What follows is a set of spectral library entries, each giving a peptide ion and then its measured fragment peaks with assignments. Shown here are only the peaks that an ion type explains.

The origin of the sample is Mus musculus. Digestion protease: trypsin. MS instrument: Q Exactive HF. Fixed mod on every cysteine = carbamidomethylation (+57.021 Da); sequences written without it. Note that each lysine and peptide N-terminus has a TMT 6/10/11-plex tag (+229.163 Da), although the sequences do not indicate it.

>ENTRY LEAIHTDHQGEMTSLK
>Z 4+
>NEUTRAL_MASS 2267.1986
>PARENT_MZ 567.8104
#Peak m/z, Height, ion
101.0717, 112, imm(Q)
102.0556, 68, imm(E)
104.0536, 68, imm(M)
110.0719, 789, imm(H)
230.1707, 502, whole tag
253.0937, 35, int(DH)
336.1317, 45, int(HTD-H2O)
343.2547, 66, b1
354.1410, 60, int(HTD)
376.2761, 999, y1
397.2433, 64, b5++
425.5616, 37, b9+++
444.5697, 47, b10+++
472.2976, 297, b2
489.3607, 364, y2
496.2755, 138, b7-H2O++
505.2808, 247, b7++
515.3430, 42, a3
543.3348, 526, b3
564.8030, 41, b8-H2O++
573.8093, 249, b8++
576.3928, 547, y3
637.8391, 54, b9++
638.3439, 60, b9++ isotope
656.4189, 431, b4
657.3460, 55, b10-H2O++
666.3499, 109, b10++
677.4395, 195, y4
730.8704, 59, b11++
793.4791, 64, b5
808.4838, 43, y5
1009.5544, 204, b7
Conf.: 99%

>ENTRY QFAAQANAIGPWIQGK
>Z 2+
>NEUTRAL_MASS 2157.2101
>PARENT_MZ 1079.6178
#Peak m/z, Height, ion
101.0716, 26, imm(Q)
120.0813, 25, imm(F)
155.0816, 62, int(GP)
159.0920, 97, imm(W)
186.0875, 47, int(AN)
200.1033, 53, int(AQ)
219.1133, 25, int(FA)
230.1706, 999, whole tag
256.1448, 90, int(PW-CO)
257.1251, 42, int(ANA)
271.1412, 29, int(AAQ)
284.1397, 117, int(PW)
314.1463, 19, int(QAN)
330.2342, 297, a1
341.1613, 148, int(GPW)
358.2292, 689, b1
376.2762, 215, y1
385.1835, 29, int(AQAN)
397.2237, 29, int(PWI)
418.2094, 19, int(FAAQ)
433.2981, 508, y2
454.2451, 55, int(IGPW)
477.3036, 197, a2
505.2982, 528, b2
525.2849, 23, int(PWIQ)
543.3471, 39, y3-H2O
544.3295, 126, y3-NH3
548.3404, 127, a3
561.3572, 429, y3
576.3354, 621, b3
582.3056, 27, int(PWIQG)
619.3783, 70, a4
630.3461, 17, b4-NH3
647.3727, 460, b4
674.4410, 226, y4
747.4366, 116, a5
775.4320, 423, b5
818.4745, 31, a6
846.4703, 204, b6
932.5154, 67, a7
940.5458, 18, y6-NH3
943.4859, 61, b7-NH3
957.5736, 220, y6
960.5116, 388, b7
1003.5515, 55, a8
1014.6007, 348, y7
1031.5496, 313, b8
1116.6398, 29, a9
1144.6353, 103, b9
1184.6298, 31, b10-NH3
1198.7156, 36, y9
1201.6569, 65, b10
1312.7544, 25, y10
1383.7920, 20, y11
1384.8019, 22, y11 isotope
Conf.: 99%